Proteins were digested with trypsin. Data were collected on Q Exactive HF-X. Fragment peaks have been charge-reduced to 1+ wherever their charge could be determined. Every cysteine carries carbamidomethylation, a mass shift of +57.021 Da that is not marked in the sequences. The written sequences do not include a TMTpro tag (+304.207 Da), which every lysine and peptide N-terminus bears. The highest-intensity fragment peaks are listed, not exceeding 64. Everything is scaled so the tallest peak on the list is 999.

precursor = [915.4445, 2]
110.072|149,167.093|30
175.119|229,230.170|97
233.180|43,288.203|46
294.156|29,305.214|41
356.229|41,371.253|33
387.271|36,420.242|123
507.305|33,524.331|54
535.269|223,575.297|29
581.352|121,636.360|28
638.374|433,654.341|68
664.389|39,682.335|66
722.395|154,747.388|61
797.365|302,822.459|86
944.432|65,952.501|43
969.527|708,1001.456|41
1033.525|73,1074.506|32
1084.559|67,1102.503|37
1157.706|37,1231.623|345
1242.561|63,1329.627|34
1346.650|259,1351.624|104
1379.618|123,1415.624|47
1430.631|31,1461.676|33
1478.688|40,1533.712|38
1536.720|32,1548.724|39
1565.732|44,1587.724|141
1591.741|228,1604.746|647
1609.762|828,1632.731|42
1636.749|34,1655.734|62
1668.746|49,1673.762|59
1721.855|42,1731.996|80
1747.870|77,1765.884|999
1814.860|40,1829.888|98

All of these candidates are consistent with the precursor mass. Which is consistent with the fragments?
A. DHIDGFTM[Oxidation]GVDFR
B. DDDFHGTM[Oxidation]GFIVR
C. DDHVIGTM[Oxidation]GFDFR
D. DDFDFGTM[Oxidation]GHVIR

The answer is D. A count of matched b and y ions gives 2 for A, 6 for B, 3 for C and 13 for D.

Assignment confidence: 0.99
Matched peaks:
imm(H) 110.072
y1+ 175.119
y2+ 288.203
whole tag 305.214
y3+ 387.271
b1+ 420.242
y4-NH3+ 507.305
y4+ 524.331
b2+ 535.269
y5+ 581.352
a3+ 654.341
y6-CH4SO+ 664.389
b3+ 682.335
b4+ 797.365
y8-CH4SO+ 822.459
b5+ 944.432
y9-CH4SO+ 969.527
b6+ 1001.456
y9+ 1033.525
a7+ 1074.506
y10-CH4SO+ 1084.559
b7+ 1102.503
y11-CH4SO+ 1231.623
b9-CH4SO+ 1242.561
y12-CH4SO+ 1346.650
b10-CH4SO+ 1379.618
b11-CH4SO+ 1478.688
parent+ 1829.888